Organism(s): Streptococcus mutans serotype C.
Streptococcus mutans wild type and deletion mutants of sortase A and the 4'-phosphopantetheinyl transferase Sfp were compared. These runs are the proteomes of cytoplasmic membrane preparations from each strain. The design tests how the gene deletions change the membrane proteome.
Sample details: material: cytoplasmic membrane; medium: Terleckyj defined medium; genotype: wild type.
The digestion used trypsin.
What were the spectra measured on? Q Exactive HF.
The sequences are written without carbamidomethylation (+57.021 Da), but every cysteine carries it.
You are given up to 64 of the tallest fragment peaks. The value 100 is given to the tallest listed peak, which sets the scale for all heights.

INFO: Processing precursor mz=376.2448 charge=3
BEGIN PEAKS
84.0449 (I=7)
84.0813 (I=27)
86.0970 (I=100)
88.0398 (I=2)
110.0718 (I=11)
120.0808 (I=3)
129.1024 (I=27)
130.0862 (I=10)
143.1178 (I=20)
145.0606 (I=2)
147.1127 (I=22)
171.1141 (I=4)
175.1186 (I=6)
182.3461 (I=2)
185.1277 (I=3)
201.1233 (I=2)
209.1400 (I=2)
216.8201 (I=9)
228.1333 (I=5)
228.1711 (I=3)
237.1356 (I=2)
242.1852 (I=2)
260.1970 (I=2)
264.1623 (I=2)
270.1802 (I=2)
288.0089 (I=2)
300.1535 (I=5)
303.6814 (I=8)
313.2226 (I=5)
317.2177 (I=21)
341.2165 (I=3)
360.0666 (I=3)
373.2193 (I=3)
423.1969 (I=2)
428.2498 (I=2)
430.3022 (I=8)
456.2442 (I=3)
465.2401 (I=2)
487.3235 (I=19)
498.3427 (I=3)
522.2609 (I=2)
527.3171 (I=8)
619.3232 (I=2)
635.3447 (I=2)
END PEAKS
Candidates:
  VKLADLGLGLK - 99%
Modified residues: none
Chemical formula: C52H95N13O14
Theoretical neutral mass: 1125.7121 Da
Explained intensity: 79%
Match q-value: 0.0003
Annotation: y1 at 147.1127; y2 at 260.1970; y3 at 317.2177; y4 at 430.3022; y5 at 487.3235; b2 at 228.1711; b5 at 527.3171; b5++ at 264.1623; y1-H2O at 129.1024; y1-NH3 at 130.0862; y2-H2O at 242.1852; internal LG-CO at 143.1178; internal LG at 171.1141; internal LA at 185.1277; internal GLG at 228.1333; internal LAD at 300.1535; internal KLA at 313.2226; internal LGLG at 341.2165; internal KLAD at 428.2498; Imm-K-NH3 at 84.0813; Imm-L/I at 86.0970; Imm-D at 88.0398